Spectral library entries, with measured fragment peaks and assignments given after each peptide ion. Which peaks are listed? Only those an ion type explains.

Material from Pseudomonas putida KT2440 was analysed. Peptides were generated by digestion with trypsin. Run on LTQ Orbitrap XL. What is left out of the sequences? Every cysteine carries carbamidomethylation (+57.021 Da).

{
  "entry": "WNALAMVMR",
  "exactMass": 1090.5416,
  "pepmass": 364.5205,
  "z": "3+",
  "x": [86.097,104.053,159.091,175.119,301.129,306.159,372.165,405.227,536.266],
  "h": [999,634,125,201,155,322,210,425,147],
  "assignment": ["immonium L/I","immonium M","immonium W","y1","b2","y2","b3","y3","y4"]
}
Confidence: 99%

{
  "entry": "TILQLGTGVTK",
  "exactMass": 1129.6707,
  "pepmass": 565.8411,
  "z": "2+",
  "x": [86.097,101.071,129.102,147.112,187.144,215.138,242.149,248.160,328.224,393.228,404.252,562.317,675.400,786.438,803.462,916.547],
  "h": [306,66,12,36,999,518,193,54,24,11,23,226,295,128,96,374],
  "assignment": ["immonium L/I","immonium Q","y1-H2O","y1","a2","b2","int. LQ","y2","b3","y8-H2O²⁺","y4","y6","y7","y8-NH3","y8","y9"]
}
Confidence: 99%

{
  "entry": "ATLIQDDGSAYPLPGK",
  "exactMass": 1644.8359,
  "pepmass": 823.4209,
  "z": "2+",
  "x": [129.102,147.113,268.165,286.176,301.187,511.323,674.382,1119.527,1230.566,1247.588],
  "h": [94,26,795,238,999,403,59,224,89,169],
  "assignment": ["y1-H2O","y1","b3-H2O","b3","y3","y5","y6","y11","y12-NH3","y12"]
}
Confidence: 99%

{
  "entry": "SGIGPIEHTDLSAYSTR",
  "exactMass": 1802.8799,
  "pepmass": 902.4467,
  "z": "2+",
  "x": [684.332,745.365,764.866,773.878,797.415,893.438,912.449,1013.488,1150.544,1279.578],
  "h": [49,483,48,999,170,598,48,361,593,407],
  "assignment": ["y6","y13²⁺","b15²⁺","y14²⁺","y7","precursor-H2O²⁺","y8","y9","y10","y11"]
}
Confidence: 99%